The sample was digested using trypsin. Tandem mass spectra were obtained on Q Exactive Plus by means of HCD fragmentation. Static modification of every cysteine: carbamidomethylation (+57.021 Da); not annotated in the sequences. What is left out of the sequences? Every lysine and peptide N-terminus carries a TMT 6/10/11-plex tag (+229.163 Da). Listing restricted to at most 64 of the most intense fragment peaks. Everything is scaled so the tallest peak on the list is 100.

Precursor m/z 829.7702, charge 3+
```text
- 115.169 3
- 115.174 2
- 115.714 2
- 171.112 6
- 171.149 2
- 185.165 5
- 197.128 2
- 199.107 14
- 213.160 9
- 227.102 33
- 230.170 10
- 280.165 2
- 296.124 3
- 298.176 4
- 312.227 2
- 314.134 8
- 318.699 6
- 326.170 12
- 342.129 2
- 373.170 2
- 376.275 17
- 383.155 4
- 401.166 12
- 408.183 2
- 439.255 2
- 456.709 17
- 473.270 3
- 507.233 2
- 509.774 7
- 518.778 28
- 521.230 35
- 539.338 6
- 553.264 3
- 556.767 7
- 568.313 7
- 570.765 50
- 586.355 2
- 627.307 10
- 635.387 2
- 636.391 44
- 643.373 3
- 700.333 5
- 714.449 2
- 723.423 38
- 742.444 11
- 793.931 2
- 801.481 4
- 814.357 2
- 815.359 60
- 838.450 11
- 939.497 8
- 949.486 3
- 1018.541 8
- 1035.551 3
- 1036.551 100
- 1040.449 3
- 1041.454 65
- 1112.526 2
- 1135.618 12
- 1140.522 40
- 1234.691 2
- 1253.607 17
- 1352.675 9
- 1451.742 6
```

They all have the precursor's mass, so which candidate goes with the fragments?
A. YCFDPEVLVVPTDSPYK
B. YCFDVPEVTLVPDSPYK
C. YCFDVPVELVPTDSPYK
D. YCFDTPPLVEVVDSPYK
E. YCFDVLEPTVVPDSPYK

A - YCFDPEVLVVPTDSPYK. Matched b and y ions stand at 20 for A, 10 for B, 16 for C, 9 for D and 11 for E.

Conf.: 99%
Identified fragments:
mz,ion
171.112,PT-CO internal
185.165,VL-CO internal
197.128,VP internal
199.107,PT internal
213.160,VL internal
227.102,PE internal
230.170,tag ion
280.165,VPT-H2O internal
296.124,PTD-H2O internal
298.176,VPT internal
312.227,VLV internal
314.134,PTD internal
318.699,y3(2+)
326.170,PEV internal
342.129,DPE internal
376.275,y1
401.166,PTDS internal
439.255,PEVL internal
509.774,y7-H2O(2+)
518.778,y7(2+)
539.338,y2
553.264,b2
568.313,y8(2+)
636.391,y3
700.333,b3
723.423,y4
815.359,b4
838.450,y5
939.497,y6
1018.541,y7-H2O
1036.551,y7
1041.454,b6
1112.526,a7
1135.618,y8
1140.522,b7
1234.691,y9
1253.607,b8
1352.675,b9
1451.742,b10